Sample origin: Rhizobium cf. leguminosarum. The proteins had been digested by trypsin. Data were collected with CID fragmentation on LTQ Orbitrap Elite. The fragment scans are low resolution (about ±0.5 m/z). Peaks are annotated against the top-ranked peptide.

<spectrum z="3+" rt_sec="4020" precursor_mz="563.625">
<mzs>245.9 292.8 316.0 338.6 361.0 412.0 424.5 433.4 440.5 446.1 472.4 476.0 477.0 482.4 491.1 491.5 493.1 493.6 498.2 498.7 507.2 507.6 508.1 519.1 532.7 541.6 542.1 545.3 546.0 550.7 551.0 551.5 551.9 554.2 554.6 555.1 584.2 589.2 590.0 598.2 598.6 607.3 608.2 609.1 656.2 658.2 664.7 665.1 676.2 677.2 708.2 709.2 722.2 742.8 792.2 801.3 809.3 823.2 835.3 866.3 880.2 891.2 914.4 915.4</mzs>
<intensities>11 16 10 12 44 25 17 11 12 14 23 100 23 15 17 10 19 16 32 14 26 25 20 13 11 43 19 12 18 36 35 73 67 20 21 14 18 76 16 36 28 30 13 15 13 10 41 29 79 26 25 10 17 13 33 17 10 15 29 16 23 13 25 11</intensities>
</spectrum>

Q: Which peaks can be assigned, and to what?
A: 361.0 (y3+ +GER) | 476.0 (y4+ +D) | 589.2 (y5+ +L) | 676.2 (y6+ +S) | 823.2 (y7+ +F) | 880.2 (y8+ +G) | 440.5 (y8++) | 491.1 (y9++ +T) | 801.3 (y15++) | 708.2 (b7+) | 809.3 (b8+ +T) | 866.3 (b9+ +G) | 507.2 (b10++ +F) | 550.7 (b11++ +S) | 607.3 (b12++ +L) | 664.7 (b13++ +D) | 658.2 (y6-H2O+) | 498.2 (b10-H2O++) | 541.6 (b11-H2O++) | 598.2 (b12-H2O++) | 477.0 (y4+ 13C) | 590.0 (y5+ 13C) | 677.2 (y6+ 13C) | 709.2 (b7+ 13C)

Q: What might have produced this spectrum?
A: SVLHSLATGFSLDGER
How sure: very strong

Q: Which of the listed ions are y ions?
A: y3, y4, y5, y6, y7, y8, y9 and y15.

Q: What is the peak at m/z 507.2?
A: m/z: 507.2 | Ion: b10++ | Description: the first 10 residues (SVLHSLATGF), charge 2+

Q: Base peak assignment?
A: mz=476.0; ion=y4+; description=the last 4 residues (DGER), charge 1+